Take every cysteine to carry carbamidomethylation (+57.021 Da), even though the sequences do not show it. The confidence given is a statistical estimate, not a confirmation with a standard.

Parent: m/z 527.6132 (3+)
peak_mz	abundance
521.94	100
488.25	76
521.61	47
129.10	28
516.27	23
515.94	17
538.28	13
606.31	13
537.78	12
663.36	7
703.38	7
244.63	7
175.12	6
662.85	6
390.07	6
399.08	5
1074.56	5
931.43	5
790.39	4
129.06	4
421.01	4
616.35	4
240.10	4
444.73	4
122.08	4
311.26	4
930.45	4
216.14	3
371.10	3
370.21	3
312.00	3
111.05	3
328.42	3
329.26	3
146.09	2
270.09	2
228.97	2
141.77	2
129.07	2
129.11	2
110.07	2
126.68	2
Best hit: QQLHSVNASKPSER (99%)
PTMs: none
Formula: C65H109N23O23
Monoisotopic mass: 1579.8067 Da
Precursor mass error: +7.0 ppm
Intensity explained: 71%
Cleavages seen: 8 of 13
Protein's organism: Homo sapiens
Residues whose order the peaks leave open: S5-V6, N7-A8, P11-E13
Peak annotations:
immonium H	110.07
y(1)	175.12
int(SK)	216.14
b(2)-NH3	240.10
y(4)++	244.63
b(3)	370.21
y(8)++	444.73
y(4)	488.25
prec-H2O+++	521.61
prec-NH3+++	521.94
y(10)++	537.78
b(10)-H2O++	538.28
y(11)++	606.31
y(5)	616.35
y(12)++	662.85
y(12)++ M+1	663.36
y(6)	703.38
b(7)-NH3	790.39
y(10)	1074.56

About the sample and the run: Species of origin: Homo sapiens. The fragmentation method was HCD.